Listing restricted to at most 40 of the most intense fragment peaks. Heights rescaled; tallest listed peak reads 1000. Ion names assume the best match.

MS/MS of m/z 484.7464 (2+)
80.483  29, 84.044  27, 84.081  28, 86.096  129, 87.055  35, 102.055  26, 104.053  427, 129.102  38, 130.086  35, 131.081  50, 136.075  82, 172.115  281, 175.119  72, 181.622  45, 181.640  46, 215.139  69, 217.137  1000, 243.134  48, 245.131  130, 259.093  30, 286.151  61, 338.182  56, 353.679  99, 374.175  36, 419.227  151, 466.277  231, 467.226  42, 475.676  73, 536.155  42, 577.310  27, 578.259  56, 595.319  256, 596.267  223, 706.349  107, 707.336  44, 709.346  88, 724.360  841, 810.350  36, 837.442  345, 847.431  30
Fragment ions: 175.119 -> y1; 466.277 -> y3; 595.319 -> y4; 724.360 -> y5; 837.442 -> y6; 419.227 -> y6++; 245.131 -> b2; 374.175 -> b3; 577.310 -> y4-H2O; 706.349 -> y5-H2O; 707.336 -> y5-NH3; 353.679 -> y5-H2O++; 217.137 -> a2; 215.139 -> LE-CO internal; 243.134 -> LE internal; 259.093 -> EE internal; 84.044 -> Imm-E-H2O; 84.081 -> Imm-K-NH3; 86.096 -> Imm-L/I; 102.055 -> Imm-E; 104.053 -> Imm-M; 136.075 -> Imm-Y
Possible identities: {"MLEEYKR": 0.98}
Precursor error: -1.5 ppm | Explained intensity: 77% | Bonds covered: 5 of 6 | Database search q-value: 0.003 | Residues the ladder does not order: Y5-K6

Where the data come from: Sample species: Arabidopsis thaliana. Sample conditions: genotype: DCS3 overexpression (HA tag); treatment: immunoprecipitation bait DCS3 (HA tag). Peptides were generated by digestion with trypsin. The mass spectrometer used was Orbitrap Fusion, with HCD as the fragmentation method.